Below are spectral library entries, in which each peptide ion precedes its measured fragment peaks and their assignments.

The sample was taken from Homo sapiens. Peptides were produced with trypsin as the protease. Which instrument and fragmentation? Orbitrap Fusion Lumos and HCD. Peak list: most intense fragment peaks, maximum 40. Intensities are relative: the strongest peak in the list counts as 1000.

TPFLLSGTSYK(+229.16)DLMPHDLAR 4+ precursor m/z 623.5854
x=120.080 y=412 = imm F
x=136.075 y=89 = imm Y
x=171.112 y=231 = a2
x=175.118 y=122 = y1
x=178.323 y=165
x=199.107 y=122 = b2
x=199.180 y=99
x=217.133 y=280 = int. PF-CO
x=230.170 y=129 = intact tag
x=233.164 y=229 = int. FL-CO
x=235.119 y=102 = int. PH
x=245.128 y=225 = int. PF
x=261.159 y=115 = int. FL
x=306.166 y=217 = y5²⁺
x=328.165 y=81 = b3-H2O
x=346.176 y=270 = b3
x=354.693 y=406 = y6²⁺
x=358.213 y=148 = int. PFL
x=359.240 y=217 = y3
x=459.260 y=126 = b4
x=474.268 y=232 = y4
x=611.326 y=188 = y5
x=636.355 y=97 = int. YK(+229.16)D
x=641.000 y=103
x=708.379 y=1000 = y6
x=712.899 y=75 = b11²⁺
x=723.387 y=107 = int. SYK(+229.16)D
x=794.431 y=82 = y11²⁺
x=837.943 y=151 = y12²⁺
x=839.420 y=227 = y7
x=881.458 y=96
x=916.980 y=141 = y14²⁺
x=917.481 y=176 = y14²⁺ isotope
x=952.502 y=144 = y8
x=960.496 y=401 = y15²⁺
x=960.998 y=515 = y15²⁺ isotope
x=968.491 y=184
x=1017.037 y=146 = y16²⁺
x=1067.534 y=82 = b10
x=1081.574 y=161
Assignment confidence: 99%